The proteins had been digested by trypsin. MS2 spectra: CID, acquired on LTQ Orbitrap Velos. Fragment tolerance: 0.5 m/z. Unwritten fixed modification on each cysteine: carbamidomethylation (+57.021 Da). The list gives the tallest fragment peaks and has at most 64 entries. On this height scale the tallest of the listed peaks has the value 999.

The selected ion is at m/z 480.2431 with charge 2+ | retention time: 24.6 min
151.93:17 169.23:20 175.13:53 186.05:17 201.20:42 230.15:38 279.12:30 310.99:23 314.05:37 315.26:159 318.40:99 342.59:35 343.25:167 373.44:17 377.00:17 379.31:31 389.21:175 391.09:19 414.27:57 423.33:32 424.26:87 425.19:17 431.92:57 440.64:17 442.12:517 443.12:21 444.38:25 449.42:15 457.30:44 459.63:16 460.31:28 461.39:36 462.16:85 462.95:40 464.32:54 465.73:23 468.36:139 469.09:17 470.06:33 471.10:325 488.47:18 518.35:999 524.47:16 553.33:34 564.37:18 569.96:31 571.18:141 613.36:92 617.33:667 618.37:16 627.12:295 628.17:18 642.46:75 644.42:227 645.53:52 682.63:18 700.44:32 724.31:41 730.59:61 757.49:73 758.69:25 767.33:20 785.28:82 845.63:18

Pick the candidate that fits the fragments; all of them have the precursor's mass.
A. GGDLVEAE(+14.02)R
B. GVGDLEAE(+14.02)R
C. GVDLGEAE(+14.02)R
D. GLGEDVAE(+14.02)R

GGDLVEAE(+14.02)R, option A. Series b and y, matched ions: 14 for A, 9 for B, 8 for C and 7 for D.

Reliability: probable
Matched peaks: 175.13 (y1), 318.40 (y2), 389.21 (y3), 518.35 (y4), 617.33 (y5), 423.33 (y7++), 230.15 (b3), 343.25 (b4), 442.12 (b5), 571.18 (b6), 642.46 (b7), 785.28 (b8), 424.26 (b5-H2O), 553.33 (b6-H2O), 767.33 (b8-H2O), 315.26 (a4), 471.10 (p-H2O++), 425.19 (b5-H2O M+1), 443.12 (b5 M+1), 618.37 (y5 M+1)